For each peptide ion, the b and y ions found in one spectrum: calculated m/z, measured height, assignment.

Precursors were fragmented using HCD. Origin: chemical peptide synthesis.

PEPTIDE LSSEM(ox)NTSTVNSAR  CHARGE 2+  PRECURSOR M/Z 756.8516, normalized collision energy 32
175.119[120] y1
201.123[130] b2
246.156[100] y2
288.155[30] b3
333.188[210] y3
417.198[70] b4
447.231[509] y4
546.299[290] y5
548.756[80] y10++
564.233[50] b5
647.347[430] y6
656.794[20] y12++
678.276[20] b6
734.379[999] y7
779.324[20] b7
835.427[579] y8
949.470[699] y9
1096.505[250] y10
1225.548[50] y11
1312.580[70] y12
1399.612[30] y13

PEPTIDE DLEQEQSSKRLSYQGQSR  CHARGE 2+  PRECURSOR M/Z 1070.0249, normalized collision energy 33
175.119[115] y1
229.118[77] b2
358.161[38] b3
447.231[77] y4
575.290[38] y5
611.836[77] y10++
615.262[38] b5
655.352[38] y11++
698.868[77] y12++
738.353[38] y6
762.898[346] y13++
825.385[115] y7
891.448[346] y15++
938.469[154] y8
939.453[38] b16++
1012.511[999] y17++

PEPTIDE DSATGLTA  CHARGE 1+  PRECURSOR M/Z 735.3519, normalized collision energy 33
191.103[999] y2
203.066[316] b2
274.103[733] b3
375.151[466] b4
432.173[816] b5
462.256[166] y5
545.257[516] b6
646.304[166] b7

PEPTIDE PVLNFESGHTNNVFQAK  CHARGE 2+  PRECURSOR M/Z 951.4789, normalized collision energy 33
147.113[190] y1
197.128[999] b2
218.150[330] y2
310.213[270] b3
346.208[190] y3
424.255[270] b4
493.277[380] y4
529.773[30] y9++
571.324[110] b5
592.345[90] y5
598.788[40] b11++
655.810[200] b12++
700.366[30] b6
705.344[80] b13++
706.388[110] y6
739.855[50] y13++
787.398[40] b7
796.876[70] y14++
820.431[70] y7
844.420[60] b8
853.418[100] y15++
921.479[180] y8
981.479[70] b9
1058.538[100] y9
1115.559[180] y10
1196.569[60] b11
1202.591[180] y11
1310.612[70] b12
1331.634[130] y12
1409.681[50] b13
1478.702[100] y13
1592.745[90] y14

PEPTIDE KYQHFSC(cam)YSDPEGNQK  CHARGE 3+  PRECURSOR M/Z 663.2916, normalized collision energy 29
147.113[60] y1
275.171[30] y2
279.145[20] b4++
292.166[20] b2
336.669[310] y6++
352.679[20] b5++
389.214[30] y3
394.183[40] y7++
396.195[60] b6++
420.224[30] b3
446.236[170] y4
476.211[150] b7++
557.283[160] b4
557.742[120] b8++
575.278[80] y5
601.258[80] b9++
658.772[260] b10++
672.331[999] y6
704.352[80] b5
707.298[20] b11++
771.820[20] b12++
784.825[60] y13++
787.358[180] y7
791.383[60] b6
857.352[40] b14++
874.390[300] y8
930.386[30] y15++
951.414[70] b7
1037.453[100] y9
1114.477[30] b8
1197.484[40] y10
1201.510[30] b9
1284.516[30] y11
1316.536[90] b10

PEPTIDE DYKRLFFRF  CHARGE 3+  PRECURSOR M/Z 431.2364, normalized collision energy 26
166.086[34] y1
279.098[34] b2
282.150[17] b4++
412.227[17] b6++
443.258[172] y6++
469.256[103] y3
507.306[999] y7++
588.837[207] y8++
616.324[69] y4
729.408[34] y5

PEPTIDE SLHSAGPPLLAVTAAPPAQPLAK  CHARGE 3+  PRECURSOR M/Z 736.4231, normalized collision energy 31
147.113[30] y1
201.123[40] b2
218.150[30] y2
325.666[20] b7++
338.182[30] b3
362.721[30] y7++
374.193[110] b8++
411.248[260] y8++
425.214[20] b4
428.287[210] y4
430.735[200] b9++
487.277[360] b10++
496.251[30] b5
522.795[330] b11++
553.273[50] b6
556.345[20] y5
572.330[50] b12++
622.854[60] b13++
627.382[30] y6
650.326[20] b7
658.372[20] b14++
724.435[130] y7
747.378[20] b8
821.488[999] y8
860.462[230] b9
892.525[190] y9
963.562[70] y10
973.547[110] b10
1044.584[150] b11
1064.610[90] y11
1143.652[30] b12
1386.774[30] b15

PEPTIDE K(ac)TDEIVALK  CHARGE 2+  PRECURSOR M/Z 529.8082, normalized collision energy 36
147.113[789] y1
260.197[579] y2
272.160[400] b2
331.234[999] y3
364.695[10] b6++
387.187[220] b3
430.302[579] y4
516.230[390] b4
543.386[220] y5
629.314[380] b5
672.429[200] y6
728.383[60] b6
787.456[689] y7
799.420[30] b7
888.504[589] y8

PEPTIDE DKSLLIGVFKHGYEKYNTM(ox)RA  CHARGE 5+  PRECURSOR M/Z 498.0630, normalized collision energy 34
244.129[130] b2
246.156[20] y2
279.168[20] b5++
331.161[90] b3
386.176[20] y6++
393.191[30] y3
444.245[539] b4
450.224[90] y7++
462.547[120] y11+++
494.239[90] y4
505.245[70] y12+++
514.745[40] y8++
554.268[240] y13+++
557.329[609] b5
587.291[90] y14+++
606.298[999] y15+++
608.282[180] y5
624.788[210] y10++
643.993[160] y16+++
693.317[410] y11++
727.435[20] b7
757.364[90] y12++
771.345[150] y6
830.899[120] y13++
899.440[20] y7
908.944[30] y15++
965.486[10] y16++
1028.483[10] y8
1248.568[10] y10

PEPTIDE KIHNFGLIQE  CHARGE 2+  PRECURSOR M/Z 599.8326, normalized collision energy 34
148.060[710] y1
242.186[111] b2
276.119[821] y2
349.193[289] b6++
379.245[289] b3
389.203[111] y3
405.735[999] b7++
462.277[333] b8++
493.288[67] b4
526.306[89] b9++
640.357[89] b5
697.378[200] b6
810.462[910] b7
923.546[466] b8
957.479[22] y8
1051.605[44] b9

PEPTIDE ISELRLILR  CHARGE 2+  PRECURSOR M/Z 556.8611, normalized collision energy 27
175.119[500] y1
201.123[80] b2
288.203[50] y2
330.166[40] b3
335.740[10] y5++
392.282[999] y6++
401.287[30] y3
413.263[10] b7++
456.803[30] y7++
469.805[20] b8++
500.319[60] y8++
514.371[70] y4
599.351[40] b5
825.519[80] b7
938.603[290] b8

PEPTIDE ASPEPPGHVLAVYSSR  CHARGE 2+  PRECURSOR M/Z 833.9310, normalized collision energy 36
175.119[40] y1
256.129[10] b3
349.183[30] y3
385.172[10] b4
482.225[30] b5
512.246[60] y4
516.285[60] y9++
544.796[10] y10++
593.322[220] y11++
611.315[60] y5
641.849[999] y12++
682.352[130] y6
795.436[230] y7
894.504[170] y8
1031.563[70] y9
1088.585[80] y10
1185.637[270] y11
1282.690[250] y12

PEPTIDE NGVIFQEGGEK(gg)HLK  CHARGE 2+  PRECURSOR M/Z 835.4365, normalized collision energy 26
147.113[100] y1
172.072[150] b2
260.197[110] y2
271.140[999] b3
384.224[380] b4
397.256[130] y3
531.293[150] b5
639.394[100] y4
643.828[360] y10++
659.351[80] b6
700.370[559] y11++
749.904[140] y12++
762.384[180] b13++
768.436[70] y5
778.415[410] y13++
825.458[140] y6
882.479[679] y7
1011.522[390] y8
1139.580[390] y9
1273.617[100] b11
1286.649[919] y10
1399.733[440] y11